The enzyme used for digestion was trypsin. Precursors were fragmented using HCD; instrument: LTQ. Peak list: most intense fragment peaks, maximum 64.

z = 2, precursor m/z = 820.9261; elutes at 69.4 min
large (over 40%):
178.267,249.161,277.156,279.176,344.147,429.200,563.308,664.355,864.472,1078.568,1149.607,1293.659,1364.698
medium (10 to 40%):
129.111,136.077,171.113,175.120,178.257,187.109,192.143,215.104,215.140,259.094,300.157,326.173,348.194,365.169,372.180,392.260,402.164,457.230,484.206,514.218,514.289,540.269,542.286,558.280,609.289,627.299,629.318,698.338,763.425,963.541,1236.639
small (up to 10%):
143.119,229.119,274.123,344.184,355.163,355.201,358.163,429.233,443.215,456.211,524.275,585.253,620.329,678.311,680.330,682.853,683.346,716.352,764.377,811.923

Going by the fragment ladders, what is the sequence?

In neutral form, the 2+ precursor at m/z 820.9261 has a mass of 1639.838 Da.

Starting from water plus a proton (19.018), the y series reads from the C-terminus:
y1 175.120: +156.102 = R
y? 563.308: +388.188 = an open gap
y? 664.355: +101.047 = T
y? 763.425: +99.070 = V
y? 864.472: +101.047 = T
y? 963.541: +99.069 = V
y? 1078.568: +115.027 = D
y? 1149.607: +71.039 = A
y? 1236.639: +87.032 = S
y? 1293.659: +57.020 = G
y? 1364.698: +71.039 = A
From the final y ion to the full peptide (MH+): 276.15 = possibly L/I + Y

The b series goes from the N-terminus, and its starting value is a proton (1.007):
b2 277.156: +276.149 = possibly L/I + Y
b3 348.194: +71.038 = A
b? 678.311: +330.117 = an open gap

What the steps support is [gap 276.149]AGSADVTVT[gap 388.188]R; they leave the rest open.

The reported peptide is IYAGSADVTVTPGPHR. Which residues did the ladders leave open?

276.149: IY, 276.147 by calculation
388.188: PGPH, 388.186 by calculation
Whole peptide: calculated 1639.832 Da, measured 1639.838.

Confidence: confident
Identified fragments: 136.077 is imm(Y), 175.120 is y1, 187.109 is internal DV-CO, 215.104 is internal DV, 249.161 is a2, 277.156 is b2, 348.194 is b3, 355.201 is internal VTPG, 563.308 is y5, 664.355 is y6, 678.311 is b7, 682.853 is y14(2+), 763.425 is y7, 811.923 is parent-H2O(2+), 864.472 is y8, 963.541 is y9, 1078.568 is y10, 1149.607 is y11, 1236.639 is y12, 1293.659 is y13, 1364.698 is y14